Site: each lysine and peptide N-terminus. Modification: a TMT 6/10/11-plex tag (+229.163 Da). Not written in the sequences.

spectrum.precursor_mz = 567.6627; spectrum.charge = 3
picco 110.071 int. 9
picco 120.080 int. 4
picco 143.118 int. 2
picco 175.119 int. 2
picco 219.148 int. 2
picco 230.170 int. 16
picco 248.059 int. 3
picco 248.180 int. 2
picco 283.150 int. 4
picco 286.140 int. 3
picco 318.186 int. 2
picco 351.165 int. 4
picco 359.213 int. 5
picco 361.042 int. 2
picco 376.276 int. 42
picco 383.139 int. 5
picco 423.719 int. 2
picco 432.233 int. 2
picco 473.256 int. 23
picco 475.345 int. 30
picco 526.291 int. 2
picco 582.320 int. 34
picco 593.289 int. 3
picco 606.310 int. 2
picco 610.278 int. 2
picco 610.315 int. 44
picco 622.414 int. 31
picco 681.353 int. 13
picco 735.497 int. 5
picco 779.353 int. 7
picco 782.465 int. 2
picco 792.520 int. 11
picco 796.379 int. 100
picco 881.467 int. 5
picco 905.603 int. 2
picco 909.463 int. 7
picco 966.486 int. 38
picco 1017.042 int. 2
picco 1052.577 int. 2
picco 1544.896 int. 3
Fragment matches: 796.379 -> b5, 610.315 -> b3, 376.276 -> y1, 966.486 -> b7, 582.320 -> a3, 622.414 -> y3, 475.345 -> y2, 473.256 -> b2, 230.170 -> cleaved tag, 681.353 -> b4, 792.520 -> y5, 110.071 -> immonium H, 909.463 -> b6, 779.353 -> b5-17, 735.497 -> y4, 359.213 -> b1, 881.467 -> a6, 120.080 -> immonium F, 593.289 -> b3-17, 286.140 -> int. DLG, 905.603 -> y6
Rank 1: ENHADLGIFVK [confident, 99%]
Explained intensity: 90%; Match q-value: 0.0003; From protein: Partitioning defective 3 homolog (PARD3, A0A8C0Q0U3); Observed mass: 1699.966 Da; Stretches of unproven order: none

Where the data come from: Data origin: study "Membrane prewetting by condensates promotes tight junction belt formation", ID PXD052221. The sample was sourced from Canis lupus familiaris. Experimental condition: strain: MDCK-II. Proteins were proteolysed with trypsin. Recorded on Orbitrap Fusion Lumos.